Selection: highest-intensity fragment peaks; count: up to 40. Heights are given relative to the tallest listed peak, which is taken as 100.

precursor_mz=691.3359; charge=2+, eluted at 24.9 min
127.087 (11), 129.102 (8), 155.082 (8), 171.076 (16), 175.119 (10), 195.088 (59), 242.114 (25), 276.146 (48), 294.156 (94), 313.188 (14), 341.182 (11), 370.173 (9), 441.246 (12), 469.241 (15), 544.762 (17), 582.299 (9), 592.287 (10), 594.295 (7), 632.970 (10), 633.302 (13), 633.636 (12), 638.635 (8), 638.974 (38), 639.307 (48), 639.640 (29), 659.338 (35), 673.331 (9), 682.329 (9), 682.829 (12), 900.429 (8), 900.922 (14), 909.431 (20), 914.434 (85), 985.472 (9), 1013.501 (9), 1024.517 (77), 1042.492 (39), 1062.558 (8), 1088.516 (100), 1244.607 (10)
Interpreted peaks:
175.119	y1+
195.088	b2+
276.146	b3-H2O+
294.156	b3+
544.762	y11++
592.287	b6+
594.295	y12++
682.329	parent-H2O++
682.829	parent-NH3++
900.429	y9-H2O+
1088.516	y11+
1244.607	y13+
Best match: HGVP(+15.99)GQVDAAMAGR (uncertain); HGVPGQVDAAM(+15.99)AGR (outside chance)
Protein's organism: Homo sapiens | Precursor neutral mass: 1380.657 Da

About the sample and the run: Organism of origin: Homo sapiens. Cleavage enzyme: trypsin. Data were collected with HCD fragmentation on Orbitrap Fusion Lumos.